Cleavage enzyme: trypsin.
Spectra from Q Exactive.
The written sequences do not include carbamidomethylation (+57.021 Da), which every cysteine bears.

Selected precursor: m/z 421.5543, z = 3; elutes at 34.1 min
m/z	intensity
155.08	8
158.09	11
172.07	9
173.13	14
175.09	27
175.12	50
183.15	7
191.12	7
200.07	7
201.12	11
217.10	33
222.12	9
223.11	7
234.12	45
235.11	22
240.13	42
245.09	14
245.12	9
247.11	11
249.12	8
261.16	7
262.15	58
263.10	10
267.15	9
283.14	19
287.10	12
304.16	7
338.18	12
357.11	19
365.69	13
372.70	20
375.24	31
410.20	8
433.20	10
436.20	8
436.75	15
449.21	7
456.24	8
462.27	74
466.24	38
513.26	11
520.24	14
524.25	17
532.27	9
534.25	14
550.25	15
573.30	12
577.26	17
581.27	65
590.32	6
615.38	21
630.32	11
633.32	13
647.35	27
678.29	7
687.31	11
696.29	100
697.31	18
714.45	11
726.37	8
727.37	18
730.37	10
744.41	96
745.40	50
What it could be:
1) NFEKPGQSISR (prob. 99%)
Mods: none; Theoretical neutral mass: 1261.6415 Da; Matched intensity: 33%; Bond coverage: 8 of 10; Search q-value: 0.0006; Order not fixed by the main ion series: N1-E3
Fragment annotation:
  158.09 y_1-NH3
  175.12 y_1
  234.12 a_2
  245.09 b_2-NH3
  245.12 y_2-NH3
  262.15 y_2
  283.14 int PGQ
  372.70 y_7++
  375.24 y_3
  436.20 b_8-NH3++
  436.75 y_8++
  462.27 y_4
  573.30 y_5-NH3
  590.32 y_5
  630.32 y_6-NH3
  647.35 y_6
  727.37 y_7-NH3